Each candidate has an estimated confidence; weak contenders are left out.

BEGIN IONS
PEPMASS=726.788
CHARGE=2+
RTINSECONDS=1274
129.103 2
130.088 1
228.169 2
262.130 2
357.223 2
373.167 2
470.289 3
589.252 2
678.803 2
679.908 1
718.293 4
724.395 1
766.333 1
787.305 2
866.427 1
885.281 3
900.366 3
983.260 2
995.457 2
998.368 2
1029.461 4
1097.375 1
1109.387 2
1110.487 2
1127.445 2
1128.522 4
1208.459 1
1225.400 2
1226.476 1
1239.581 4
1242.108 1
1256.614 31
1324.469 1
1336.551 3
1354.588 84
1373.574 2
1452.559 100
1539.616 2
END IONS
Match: KVELS(ph)ES(ph)EEDK
Match confidence: strong
Mods: phosphorylation on S5 and phosphorylation on S7
Elemental formula: C53H91N13O30P2
Theoretical neutral mass: 1451.5470 Da
Intensity explained: 10%
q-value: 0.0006
Peak assignments:
m/z 718.293: y(6)-H3PO4
m/z 470.289: b(4)
m/z 885.281: y(7)-H3PO4
m/z 998.368: y(8)-H3PO4
m/z 983.260: y(7)
m/z 589.252: y(5)-H3PO4
m/z 1225.400: y(9)
m/z 228.169: b(2)
m/z 373.167: y(3)-H2O
m/z 1208.459: b(10)-H3PO4
m/z 130.088: y(1)-NH3
m/z 766.333: b(6)
m/z 1226.476: y(10)-H3PO4
m/z 1324.469: y(10)

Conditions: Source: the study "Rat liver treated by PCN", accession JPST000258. Origin (species): Rattus rattus. Liver subcellular fractionation (homogenate supernatant, membrane, cytosol); phosphopeptide enrichment; SWATH and data-dependent acquisition on a TripleTOF 5600. Conditions of this sample: material: liver. Proteins were cut into peptides with trypsin. What were the spectra measured on? TripleTOF 5600.